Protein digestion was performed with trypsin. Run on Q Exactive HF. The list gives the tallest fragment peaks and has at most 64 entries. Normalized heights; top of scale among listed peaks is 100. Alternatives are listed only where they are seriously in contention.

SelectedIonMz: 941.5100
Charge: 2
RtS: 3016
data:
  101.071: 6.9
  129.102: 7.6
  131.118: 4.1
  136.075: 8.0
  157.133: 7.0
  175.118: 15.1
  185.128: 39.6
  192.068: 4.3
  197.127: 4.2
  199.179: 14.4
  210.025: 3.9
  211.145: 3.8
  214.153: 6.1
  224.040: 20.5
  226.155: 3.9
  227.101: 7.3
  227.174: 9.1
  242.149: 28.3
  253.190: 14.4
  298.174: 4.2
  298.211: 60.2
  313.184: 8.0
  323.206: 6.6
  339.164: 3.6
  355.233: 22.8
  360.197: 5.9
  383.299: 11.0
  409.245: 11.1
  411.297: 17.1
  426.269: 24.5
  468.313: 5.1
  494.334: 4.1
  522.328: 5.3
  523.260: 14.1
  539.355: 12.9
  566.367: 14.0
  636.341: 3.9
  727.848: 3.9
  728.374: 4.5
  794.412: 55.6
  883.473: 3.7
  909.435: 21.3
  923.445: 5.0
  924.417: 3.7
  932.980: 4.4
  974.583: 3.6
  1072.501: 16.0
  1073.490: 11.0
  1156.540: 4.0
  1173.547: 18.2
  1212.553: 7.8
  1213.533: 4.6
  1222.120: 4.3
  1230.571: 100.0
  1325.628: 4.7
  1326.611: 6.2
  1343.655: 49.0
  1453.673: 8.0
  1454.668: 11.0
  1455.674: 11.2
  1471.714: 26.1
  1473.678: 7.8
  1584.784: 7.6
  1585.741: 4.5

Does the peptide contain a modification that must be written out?
No, nothing to report.

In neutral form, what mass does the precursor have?
The m/z less the proton mass (1.00728), all multiplied by 2, is 1881.005 Da.

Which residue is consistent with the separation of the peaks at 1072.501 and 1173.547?
Peak-to-peak difference 101.046; matches threonine (T), residue mass 101.048.

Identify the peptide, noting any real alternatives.
#1 LAIIQLGTYDGTIYNAR | probable, 85%
#2 LALIQLGTYDGTIYNAR | outside chance, 15%

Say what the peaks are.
{"imm Q": 101.071, "imm Y": 136.075, "a2": 157.133, "y1": 175.118, "b2": 185.128, "internal II-CO": 199.179, "internal IQ-CO": 214.153, "internal II": 227.174, "internal IQ": 242.149, "b3": 298.211, "internal IIQ": 355.233, "y3": 360.197, "a4": 383.299, "b4": 411.297, "internal AIIQ": 426.269, "internal IIQL": 468.313, "b5-NH3": 522.328, "y4": 523.260, "b5": 539.355, "y5": 636.341, "y13-NH3++": 727.848, "y7": 794.412, "y8": 909.435, "parent-NH3++": 932.980, "y9": 1072.501, "y10": 1173.547, "y11-H2O": 1212.553, "y11-NH3": 1213.533, "y11": 1230.571, "y12": 1343.655, "y13": 1471.714, "y14": 1584.784}

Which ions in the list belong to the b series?
b2, b3, b4 and b5.

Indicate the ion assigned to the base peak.
mz=1230.571; ion=y11; description=the last 11 residues (GTYDGTIYNAR), charge 1+